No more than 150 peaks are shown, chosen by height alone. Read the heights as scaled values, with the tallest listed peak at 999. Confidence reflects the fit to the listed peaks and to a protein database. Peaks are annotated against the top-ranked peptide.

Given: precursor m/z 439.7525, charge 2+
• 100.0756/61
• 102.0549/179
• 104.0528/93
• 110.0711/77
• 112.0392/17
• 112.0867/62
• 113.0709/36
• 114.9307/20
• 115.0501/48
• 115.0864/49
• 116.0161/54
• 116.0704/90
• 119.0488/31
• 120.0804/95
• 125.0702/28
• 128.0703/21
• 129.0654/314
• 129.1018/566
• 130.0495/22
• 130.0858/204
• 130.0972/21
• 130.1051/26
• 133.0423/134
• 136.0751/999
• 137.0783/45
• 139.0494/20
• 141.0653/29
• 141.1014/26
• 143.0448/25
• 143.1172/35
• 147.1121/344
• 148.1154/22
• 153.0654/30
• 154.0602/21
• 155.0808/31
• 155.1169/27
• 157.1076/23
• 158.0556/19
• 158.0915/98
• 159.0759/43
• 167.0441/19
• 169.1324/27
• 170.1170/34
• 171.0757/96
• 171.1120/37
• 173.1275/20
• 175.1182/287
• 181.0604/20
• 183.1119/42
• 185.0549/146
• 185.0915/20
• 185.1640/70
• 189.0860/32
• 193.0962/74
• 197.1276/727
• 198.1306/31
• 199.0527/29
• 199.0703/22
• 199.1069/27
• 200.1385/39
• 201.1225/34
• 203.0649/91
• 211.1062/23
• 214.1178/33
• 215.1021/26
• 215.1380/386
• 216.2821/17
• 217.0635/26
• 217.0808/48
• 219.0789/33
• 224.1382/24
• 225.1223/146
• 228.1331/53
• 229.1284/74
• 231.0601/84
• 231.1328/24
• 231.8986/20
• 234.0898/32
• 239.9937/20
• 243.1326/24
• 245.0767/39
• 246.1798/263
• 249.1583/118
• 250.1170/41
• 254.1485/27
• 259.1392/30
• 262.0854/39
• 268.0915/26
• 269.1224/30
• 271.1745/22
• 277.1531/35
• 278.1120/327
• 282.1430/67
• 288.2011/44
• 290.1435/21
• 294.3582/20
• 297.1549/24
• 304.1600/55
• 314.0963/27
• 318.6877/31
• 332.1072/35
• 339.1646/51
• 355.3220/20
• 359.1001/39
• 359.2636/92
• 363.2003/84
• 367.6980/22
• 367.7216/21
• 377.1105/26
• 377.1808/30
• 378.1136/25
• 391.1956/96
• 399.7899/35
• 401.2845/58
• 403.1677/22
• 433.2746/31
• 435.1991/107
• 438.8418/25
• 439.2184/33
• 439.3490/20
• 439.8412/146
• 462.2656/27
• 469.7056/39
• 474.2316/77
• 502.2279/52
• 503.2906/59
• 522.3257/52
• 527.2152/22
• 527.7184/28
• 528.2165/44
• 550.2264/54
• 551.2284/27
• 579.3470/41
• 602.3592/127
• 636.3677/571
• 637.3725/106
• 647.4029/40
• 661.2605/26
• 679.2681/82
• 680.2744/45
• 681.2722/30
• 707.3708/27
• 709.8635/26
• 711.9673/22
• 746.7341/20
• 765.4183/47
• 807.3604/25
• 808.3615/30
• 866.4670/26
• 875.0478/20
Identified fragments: 102.0549 [a1], 129.1018 [y1-H2O], 130.0858 [y1-NH3], 136.0751 [imm(Y)], 137.0783 [imm(Y) 13C], 147.1121 [y1], 148.1154 [y1 13C], 215.1380 [a2], 225.1223 [b2-H2O], 228.1331 [internal-IGG], 243.1326 [b2], 246.1798 [y2], 278.1120 [internal-GGY], 282.1430 [b3-H2O], 318.6877 [y6++], 339.1646 [b4-H2O], 359.2636 [y3], 391.1956 [internal-IGGY], 502.2279 [b5-H2O], 522.3257 [y4], 579.3470 [y5], 636.3677 [y6], 637.3725 [y6 13C]
Rank 1: EIGGYIVK 99%
PTMs: none
Chemical formula: C41H67N9O12
Precursor mass error: -0.5 ppm
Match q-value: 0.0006
Observed mass: 877.490 Da
Order not shown by the fragments: E1-I2
Probably mixed in: C[Carbamidomethyl]TDMKEDMER (3+), giving 175.1182 [y1], 262.0854 [b2], 304.1600 [y2], 377.1105 [b3], 435.1991 [y3], 550.2264 [y4], 679.2681 [y5], 807.3604 [y6]

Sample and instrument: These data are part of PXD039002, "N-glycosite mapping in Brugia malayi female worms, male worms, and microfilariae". In terms of species, the sample is from Brugia malayi. Recorded for this sample: material: whole worms; time: adult male; treatment: PNGase F deglycosylation in 18O water; extract: total tryptic peptides (no enrichment). Protease: trypsin. MS instrument: Q Exactive.